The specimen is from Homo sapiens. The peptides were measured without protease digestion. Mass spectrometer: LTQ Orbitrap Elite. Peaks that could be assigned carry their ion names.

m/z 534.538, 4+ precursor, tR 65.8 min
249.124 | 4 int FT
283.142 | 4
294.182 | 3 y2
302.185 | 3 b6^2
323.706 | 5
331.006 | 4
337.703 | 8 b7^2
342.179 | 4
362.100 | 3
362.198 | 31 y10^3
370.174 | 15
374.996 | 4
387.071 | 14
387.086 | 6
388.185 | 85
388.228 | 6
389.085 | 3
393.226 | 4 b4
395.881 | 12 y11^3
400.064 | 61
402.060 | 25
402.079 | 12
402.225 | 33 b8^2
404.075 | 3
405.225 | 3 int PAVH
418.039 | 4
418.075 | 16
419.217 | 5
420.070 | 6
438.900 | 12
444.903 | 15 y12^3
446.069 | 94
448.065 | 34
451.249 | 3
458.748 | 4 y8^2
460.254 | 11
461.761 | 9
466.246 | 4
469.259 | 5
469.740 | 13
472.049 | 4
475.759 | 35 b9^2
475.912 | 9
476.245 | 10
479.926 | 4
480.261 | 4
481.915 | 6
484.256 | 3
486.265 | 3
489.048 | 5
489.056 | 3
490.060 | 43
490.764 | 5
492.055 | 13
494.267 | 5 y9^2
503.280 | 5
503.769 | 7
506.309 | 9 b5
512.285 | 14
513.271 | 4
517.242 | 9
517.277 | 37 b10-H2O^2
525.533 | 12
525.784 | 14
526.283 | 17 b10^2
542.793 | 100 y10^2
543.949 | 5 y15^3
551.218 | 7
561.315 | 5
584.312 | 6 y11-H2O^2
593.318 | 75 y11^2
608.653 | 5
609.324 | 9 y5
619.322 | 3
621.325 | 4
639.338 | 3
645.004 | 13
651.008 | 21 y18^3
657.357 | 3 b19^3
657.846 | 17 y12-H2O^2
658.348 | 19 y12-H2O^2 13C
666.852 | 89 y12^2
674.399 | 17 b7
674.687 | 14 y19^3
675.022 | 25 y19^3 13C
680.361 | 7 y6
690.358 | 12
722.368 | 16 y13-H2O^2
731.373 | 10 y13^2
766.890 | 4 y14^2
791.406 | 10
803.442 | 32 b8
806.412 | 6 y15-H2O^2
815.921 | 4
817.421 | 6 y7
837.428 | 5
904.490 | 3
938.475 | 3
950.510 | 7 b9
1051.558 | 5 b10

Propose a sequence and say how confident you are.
{"LAAHLPAEFTPAVHASLDKF": "secure"}

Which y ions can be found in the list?
y2, y5, y6, y7, y8, y9, y10, y11, y12, y13, y14, y15, y18 and y19.